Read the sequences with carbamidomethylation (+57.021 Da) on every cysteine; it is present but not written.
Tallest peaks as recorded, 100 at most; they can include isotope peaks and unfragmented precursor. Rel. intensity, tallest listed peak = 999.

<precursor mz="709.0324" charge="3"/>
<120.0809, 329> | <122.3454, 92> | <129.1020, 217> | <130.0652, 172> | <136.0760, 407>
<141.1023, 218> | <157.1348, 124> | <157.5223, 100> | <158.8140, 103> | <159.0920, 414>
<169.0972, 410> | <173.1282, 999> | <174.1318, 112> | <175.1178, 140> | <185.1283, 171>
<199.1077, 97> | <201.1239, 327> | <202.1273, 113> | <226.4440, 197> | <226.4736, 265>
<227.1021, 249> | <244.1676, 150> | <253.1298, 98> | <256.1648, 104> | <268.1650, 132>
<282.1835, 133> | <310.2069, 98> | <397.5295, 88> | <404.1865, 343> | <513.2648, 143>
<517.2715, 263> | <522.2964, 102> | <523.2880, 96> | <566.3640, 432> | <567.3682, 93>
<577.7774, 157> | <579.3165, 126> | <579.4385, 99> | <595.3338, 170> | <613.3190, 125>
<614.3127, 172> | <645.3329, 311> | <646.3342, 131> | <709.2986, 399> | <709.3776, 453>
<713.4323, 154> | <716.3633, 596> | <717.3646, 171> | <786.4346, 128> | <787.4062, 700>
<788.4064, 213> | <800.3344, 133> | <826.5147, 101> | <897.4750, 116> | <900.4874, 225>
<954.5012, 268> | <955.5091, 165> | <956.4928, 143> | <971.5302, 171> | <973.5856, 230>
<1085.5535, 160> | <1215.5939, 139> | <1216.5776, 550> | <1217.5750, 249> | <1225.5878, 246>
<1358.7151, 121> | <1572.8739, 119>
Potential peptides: {"IAAVDLNAEGAEALAAQLGGDR": "confident, 99%"}
PTMs: none | Elemental formula: C89H149N27O33 | Error: -2.7 ppm | Matched intensity: 30%
Peak identities: 157.1348 is a2+, 175.1178 is y1+, 185.1283 is b2+, 256.1648 is b3+, 404.1865 is y4+, 517.2715 is y5+, 645.3329 is y6+, 646.3342 is y6+ isotope, 716.3633 is y7+, 717.3646 is y7+ isotope, 787.4062 is y8+, 788.4064 is y8+ isotope, 897.4750 is b9+, 900.4874 is y9+, 954.5012 is b10+, 955.5091 is b10+ isotope, 971.5302 is y10+, 1225.5878 is b13+

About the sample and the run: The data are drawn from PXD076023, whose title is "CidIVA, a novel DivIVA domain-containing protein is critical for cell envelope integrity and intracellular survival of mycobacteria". The protease used was trypsin. Fragment spectra were generated by HCD and measured on orbitrap.